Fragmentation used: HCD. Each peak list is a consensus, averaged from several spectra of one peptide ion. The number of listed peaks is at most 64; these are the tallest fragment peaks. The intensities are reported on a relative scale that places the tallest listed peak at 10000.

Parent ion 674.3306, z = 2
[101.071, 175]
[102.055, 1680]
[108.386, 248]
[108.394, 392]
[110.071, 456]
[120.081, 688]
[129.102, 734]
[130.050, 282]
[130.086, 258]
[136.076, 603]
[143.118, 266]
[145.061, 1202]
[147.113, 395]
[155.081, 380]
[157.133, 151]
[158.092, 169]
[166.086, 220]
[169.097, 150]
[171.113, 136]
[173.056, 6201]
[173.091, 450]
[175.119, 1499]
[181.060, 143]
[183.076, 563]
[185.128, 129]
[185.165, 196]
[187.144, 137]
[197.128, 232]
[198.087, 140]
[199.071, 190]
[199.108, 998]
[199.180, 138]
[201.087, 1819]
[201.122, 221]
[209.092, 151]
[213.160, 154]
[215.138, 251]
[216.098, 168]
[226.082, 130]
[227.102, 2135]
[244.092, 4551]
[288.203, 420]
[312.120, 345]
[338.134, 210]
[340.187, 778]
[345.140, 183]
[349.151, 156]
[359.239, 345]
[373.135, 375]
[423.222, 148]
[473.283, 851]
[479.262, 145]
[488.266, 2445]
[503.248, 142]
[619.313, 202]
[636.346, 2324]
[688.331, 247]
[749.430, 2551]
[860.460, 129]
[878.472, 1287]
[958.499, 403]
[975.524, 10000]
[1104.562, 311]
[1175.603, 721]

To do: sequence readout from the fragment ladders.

Precursor m/z = 674.3306, charge = 2+, neutral mass = 1346.647 Da.

Take water plus a proton (19.018) as the start and read the y series from the C-terminus:
y1 175.119: +156.101 = R
y2 288.203: +113.084 = L/I
y3 359.239: +71.036 = A
y4 473.283: +114.044 = N
y5 636.346: +163.063 = Y
y6 749.430: +113.084 = L/I
y7 878.472: +129.042 = E
y8 975.524: +97.052 = P
y9 1104.562: +129.038 = E
y10 1175.603: +71.041 = A
Gap between the last y ion and the whole peptide (MH+): 172.05 = possibly D + G

b series, N-terminal end first, starting from the mass of a proton (1.007):
b? 173.056: +172.049 = possibly D + G
b? 244.092: +71.036 = A
b? 373.135: +129.043 = E

From these steps alone: [172.049 Da]AEPELYNALR. Mass does not tell L from I, so L stands for either.

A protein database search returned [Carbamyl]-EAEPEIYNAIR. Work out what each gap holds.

172.049: [Carbamyl]-E, 172.048 by calculation
Peptide mass: 1346.647 Da (calculated).

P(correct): 99%
Explained peaks: y1 175.119; y2 288.203; y3 359.239; y4 473.283; y5 636.346; y6 749.430; y7 878.472; y8 975.524; y8 2+ 488.266; y9 1104.562; y10 1175.603; b1 173.056; b2 244.092; b3 373.135; y1-NH3 158.092; y5-NH3 619.313; y7-H2O 860.460; y8-NH3 958.499; y8-H2O 2+ 479.262; b2-H2O 226.082; a1 145.061; a2 216.098; a3 345.140; int. AI-CO 157.133; int. AE-CO 173.091; int. AE-H2O 183.076; int. AI 185.128; int. EP-CO 199.108; int. AE 201.087; int. EP-H2O 209.092; int. EP 227.102; int. PEI 340.187; int. YNA 349.151; int. PEIY 503.248; int. PEIYNA 688.331; Imm-E 102.055; Imm-Y 136.076